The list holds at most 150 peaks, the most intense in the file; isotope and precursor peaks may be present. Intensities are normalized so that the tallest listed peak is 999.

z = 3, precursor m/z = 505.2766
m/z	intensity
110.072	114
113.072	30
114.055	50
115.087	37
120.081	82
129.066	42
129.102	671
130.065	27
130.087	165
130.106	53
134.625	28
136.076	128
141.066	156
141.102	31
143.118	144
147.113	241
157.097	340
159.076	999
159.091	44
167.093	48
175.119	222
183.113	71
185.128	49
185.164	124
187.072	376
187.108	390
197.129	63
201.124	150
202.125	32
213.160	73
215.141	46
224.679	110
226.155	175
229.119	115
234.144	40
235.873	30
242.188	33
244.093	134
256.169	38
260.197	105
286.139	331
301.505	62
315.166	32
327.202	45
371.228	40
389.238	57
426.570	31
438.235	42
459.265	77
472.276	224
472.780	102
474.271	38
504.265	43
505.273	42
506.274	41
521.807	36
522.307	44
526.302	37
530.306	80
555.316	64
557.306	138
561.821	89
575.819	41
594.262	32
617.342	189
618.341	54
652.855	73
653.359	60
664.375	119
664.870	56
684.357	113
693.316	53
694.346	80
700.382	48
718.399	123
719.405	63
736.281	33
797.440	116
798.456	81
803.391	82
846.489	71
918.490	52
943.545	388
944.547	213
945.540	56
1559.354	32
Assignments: 147.113 y1, 260.197 y2, 389.238 y3, 617.342 y5, 718.399 y6, 846.489 y7, 943.545 y8, 472.276 y8 2+, 521.807 y9 2+, 664.375 y12 2+, 187.072 b2, 244.093 b3, 684.357 b13 2+, 129.102 y1-H2O, 130.087 y1-NH3, 242.188 y2-H2O, 371.228 y3-H2O, 700.382 y6-H2O, 159.076 a2, 505.273 precursor 3+, 286.139 internal GVE, 327.202 internal PKT, 555.316 internal PKTID, 130.106 y1-H2O 13C, 472.780 y8 2+ 13C, 522.307 y9 2+ 13C, 618.341 y5 13C, 719.405 y6 13C, 944.547 y8 13C
Best candidate: DAGVEVPKTIDELK
Assignment confidence: 0.99
PTMs: none | Chemical formula: C66H112N16O24 | Intensity explained: 53% | Bond coverage: 10 of 13 | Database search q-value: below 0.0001 | Order taken from the database: D1-A2, V4-E5, I10-D11

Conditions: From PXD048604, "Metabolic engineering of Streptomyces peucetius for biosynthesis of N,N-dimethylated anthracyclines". The sample was obtained from Streptomyces peucetius subsp. caesius. The peptides result from digestion with trypsin. Instrument used: Q Exactive HF. Fragmentation used: HCD.